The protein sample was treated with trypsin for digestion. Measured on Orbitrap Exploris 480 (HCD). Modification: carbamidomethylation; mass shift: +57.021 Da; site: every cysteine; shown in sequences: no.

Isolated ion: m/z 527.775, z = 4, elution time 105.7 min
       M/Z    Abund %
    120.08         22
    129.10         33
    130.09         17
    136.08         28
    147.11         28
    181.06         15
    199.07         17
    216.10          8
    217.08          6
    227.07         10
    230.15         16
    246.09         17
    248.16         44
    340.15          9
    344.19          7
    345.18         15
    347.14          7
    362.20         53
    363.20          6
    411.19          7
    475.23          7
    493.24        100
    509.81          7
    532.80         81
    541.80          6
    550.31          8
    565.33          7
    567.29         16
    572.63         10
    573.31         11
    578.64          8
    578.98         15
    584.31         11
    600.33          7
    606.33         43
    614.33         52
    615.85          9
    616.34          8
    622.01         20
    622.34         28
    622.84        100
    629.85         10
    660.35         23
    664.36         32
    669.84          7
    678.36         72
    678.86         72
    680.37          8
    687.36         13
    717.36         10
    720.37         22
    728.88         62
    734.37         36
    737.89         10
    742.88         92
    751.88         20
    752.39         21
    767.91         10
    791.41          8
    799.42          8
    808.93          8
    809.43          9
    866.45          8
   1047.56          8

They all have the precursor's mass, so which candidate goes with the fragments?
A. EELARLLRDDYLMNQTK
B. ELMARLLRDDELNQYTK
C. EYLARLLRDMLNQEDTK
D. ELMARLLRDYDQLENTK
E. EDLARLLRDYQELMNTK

The answer is E, EDLARLLRDYQELMNTK.

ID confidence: almost certain, 99%
Annotated peaks: {"129.10": "y(1)-H2O+", "130.09": "y(1)-NH3+", "136.08": "imm. Y", "147.11": "y(1)+", "216.10": "int(NT)", "217.08": "a(2)+", "227.07": "b(2)-H2O+", "230.15": "y(2)-H2O+", "246.09": "int(MN)", "248.16": "y(2)+", "340.15": "b(3)-H2O+", "344.19": "y(3)-H2O+", "345.18": "y(3)-NH3+", "347.14": "int(MNT)", "362.20": "y(3)+", "411.19": "b(4)-H2O+", "475.23": "y(4)-H2O+", "493.24": "y(4)+", "532.80": "b(9)-H2O++", "541.80": "b(9)++", "567.29": "b(5)-H2O+", "584.31": "y(14)+++", "606.33": "y(5)+", "614.33": "b(10)-H2O++", "622.01": "y(15)+++", "622.34": "y(15)+++ isotope", "660.35": "y(16)+++", "678.36": "b(11)-H2O++", "678.86": "b(11)-H2O++ isotope", "680.37": "b(6)-H2O+", "687.36": "b(11)++", "717.36": "y(6)-H2O+", "742.88": "b(12)-H2O++", "751.88": "b(12)++", "752.39": "b(12)++ isotope", "799.42": "b(13)-H2O++"}